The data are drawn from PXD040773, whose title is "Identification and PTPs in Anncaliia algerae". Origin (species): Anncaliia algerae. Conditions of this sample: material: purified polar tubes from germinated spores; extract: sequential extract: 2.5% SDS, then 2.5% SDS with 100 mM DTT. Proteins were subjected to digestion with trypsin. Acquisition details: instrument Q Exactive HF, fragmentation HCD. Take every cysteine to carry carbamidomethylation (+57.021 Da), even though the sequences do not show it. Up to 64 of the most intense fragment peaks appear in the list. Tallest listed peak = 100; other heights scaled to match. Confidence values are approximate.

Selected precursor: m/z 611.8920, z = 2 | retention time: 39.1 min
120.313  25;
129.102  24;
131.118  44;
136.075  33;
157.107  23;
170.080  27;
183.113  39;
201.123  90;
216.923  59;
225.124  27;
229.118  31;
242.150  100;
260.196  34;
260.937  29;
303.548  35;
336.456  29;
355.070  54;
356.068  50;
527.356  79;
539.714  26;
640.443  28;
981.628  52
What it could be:
1. IQLLDLPGIIK, 90%
Formula: C58H103N13O15
Precursor mass error: -0.2 ppm
Share of listed intensity explained: 37%
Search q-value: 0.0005
From protein: OBG-type G domain-containing protein (H312_02181, A0A059EZC9)
Position in protein: 111-121
Protein's organism: Anncaliia algerae
Measured neutral mass: 1221.769 Da
Order not fixed by the main ion series: I1-Q2, L3-D5, P7-I9, I10-K11
What each peak is:
120.313  25 "unassigned";
129.102  24 "y1-H2O";
131.118  44 "unassigned";
136.075  33 "unassigned";
157.107  23 "unassigned";
170.080  27 "unassigned";
183.113  39 "unassigned";
201.123  90 "unassigned";
216.923  59 "unassigned";
225.124  27 "b2-NH3";
229.118  31 "unassigned";
242.150  100 "b2";
260.196  34 "y2";
260.937  29 "unassigned";
303.548  35 "unassigned";
336.456  29 "unassigned";
355.070  54 "unassigned";
356.068  50 "unassigned";
527.356  79 "y5";
539.714  26 "unassigned";
640.443  28 "y6";
981.628  52 "y9"